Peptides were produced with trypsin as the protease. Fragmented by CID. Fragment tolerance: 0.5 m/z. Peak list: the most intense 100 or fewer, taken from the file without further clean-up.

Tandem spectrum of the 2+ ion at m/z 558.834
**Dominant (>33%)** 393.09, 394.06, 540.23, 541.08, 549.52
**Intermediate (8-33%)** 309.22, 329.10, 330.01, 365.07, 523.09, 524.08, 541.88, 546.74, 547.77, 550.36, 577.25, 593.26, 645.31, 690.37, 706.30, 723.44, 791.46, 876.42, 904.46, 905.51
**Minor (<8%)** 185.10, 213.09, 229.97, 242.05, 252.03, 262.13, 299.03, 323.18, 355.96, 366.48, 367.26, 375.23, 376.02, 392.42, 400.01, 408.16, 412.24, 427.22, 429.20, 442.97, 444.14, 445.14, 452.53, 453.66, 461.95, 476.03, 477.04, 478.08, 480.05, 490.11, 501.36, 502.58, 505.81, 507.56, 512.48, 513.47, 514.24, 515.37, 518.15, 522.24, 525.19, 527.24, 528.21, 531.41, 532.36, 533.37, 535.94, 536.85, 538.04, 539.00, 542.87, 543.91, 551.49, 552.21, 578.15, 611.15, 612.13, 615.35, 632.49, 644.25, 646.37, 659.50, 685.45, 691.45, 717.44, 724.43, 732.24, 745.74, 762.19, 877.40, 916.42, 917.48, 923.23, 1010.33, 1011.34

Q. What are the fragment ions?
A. 577.25 y6, 690.37 y7 +I, 791.46 y8 +T, 904.46 y9 +L, 213.09 b2 +IV, 427.22 b4 +LT, 540.23 b5 +I, 309.22 b3-NH3, 723.44 b7-H2O, 185.10 a2, 549.52 prec-H2O^2+, 578.15 y6 isotope, 691.45 y7 isotope, 905.51 y9 isotope

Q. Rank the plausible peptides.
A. IVLTISNAASK, probability 98%

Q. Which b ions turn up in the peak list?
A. b2, b4 and b5.